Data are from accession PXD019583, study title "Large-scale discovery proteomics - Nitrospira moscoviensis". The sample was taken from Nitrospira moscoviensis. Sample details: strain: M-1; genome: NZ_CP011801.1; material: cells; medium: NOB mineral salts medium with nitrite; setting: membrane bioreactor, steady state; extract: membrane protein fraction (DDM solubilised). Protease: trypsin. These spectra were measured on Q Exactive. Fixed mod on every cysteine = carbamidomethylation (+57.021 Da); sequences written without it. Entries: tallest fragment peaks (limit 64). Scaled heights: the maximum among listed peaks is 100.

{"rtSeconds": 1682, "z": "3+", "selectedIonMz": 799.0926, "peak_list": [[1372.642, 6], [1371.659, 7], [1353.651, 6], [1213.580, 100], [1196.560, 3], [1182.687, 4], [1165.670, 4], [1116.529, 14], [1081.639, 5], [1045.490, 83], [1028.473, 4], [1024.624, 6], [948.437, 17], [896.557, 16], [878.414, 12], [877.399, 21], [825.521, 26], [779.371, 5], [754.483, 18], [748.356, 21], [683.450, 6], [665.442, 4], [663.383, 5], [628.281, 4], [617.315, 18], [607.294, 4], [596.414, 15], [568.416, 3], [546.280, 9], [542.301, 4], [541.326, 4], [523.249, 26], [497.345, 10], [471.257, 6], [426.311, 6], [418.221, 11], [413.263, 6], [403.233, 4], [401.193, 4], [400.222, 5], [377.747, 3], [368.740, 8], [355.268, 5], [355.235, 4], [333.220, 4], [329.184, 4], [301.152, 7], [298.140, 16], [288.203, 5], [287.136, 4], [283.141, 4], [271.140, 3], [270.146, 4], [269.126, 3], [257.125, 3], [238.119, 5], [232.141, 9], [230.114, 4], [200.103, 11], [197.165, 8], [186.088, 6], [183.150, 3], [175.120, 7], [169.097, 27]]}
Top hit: KIIAAVSAAAQGTPAPAEMAQWGR, probability 0.99
Calculated mass: 2394.2478 Da; Precursor error: +3.4 ppm; Share of listed intensity explained: 89%; Backbone bonds with an ion: 21 of 23; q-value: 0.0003; Protein match: Urate oxidase N-terminal domain-containing protein (NITMOv2_4065, A0A0K2GHX6); Protein positions: 145-168; Organism: Nitrospira moscoviensis; Measured neutral mass: 2394.256 Da; Residues the ladder does not order: K1-I3
Fragment matches:
- internal PA, 169.097
- y1, 175.120
- internal QG, 186.088
- internal AQ, 200.103
- internal SAA, 230.114
- y2, 232.141
- internal AQG, 257.125
- internal QGT-H2O, 269.126
- internal TPA, 270.146
- internal AAQ, 271.140
- internal QGT, 287.136
- internal PAE, 298.140
- internal SAAA, 301.152
- internal AAVS, 329.184
- b7-H2O++, 333.220
- internal IAAV, 355.235
- b3, 355.268
- b8-H2O++, 368.740
- b8++, 377.747
- y3-NH3, 401.193
- b9++, 413.263
- y3, 418.221
- b4, 426.311
- b5, 497.345
- y9++, 523.249
- b12++, 541.326
- y4, 546.280
- a6, 568.416
- b6, 596.414
- y11++, 607.294
- y5, 617.315
- internal PAEMAQ, 628.281
- b7-H2O, 665.442
- b7, 683.450
- y6, 748.356
- b8, 754.483
- b9, 825.521
- y7, 877.399
- b10, 896.557
- y8, 948.437
- b11, 1024.624
- y9-NH3, 1028.473
- y9, 1045.490
- b12, 1081.639
- y10, 1116.529
- b13-NH3, 1165.670
- b13, 1182.687
- y11-NH3, 1196.560
- y11, 1213.580
- y13-H2O, 1353.651
- y13, 1371.659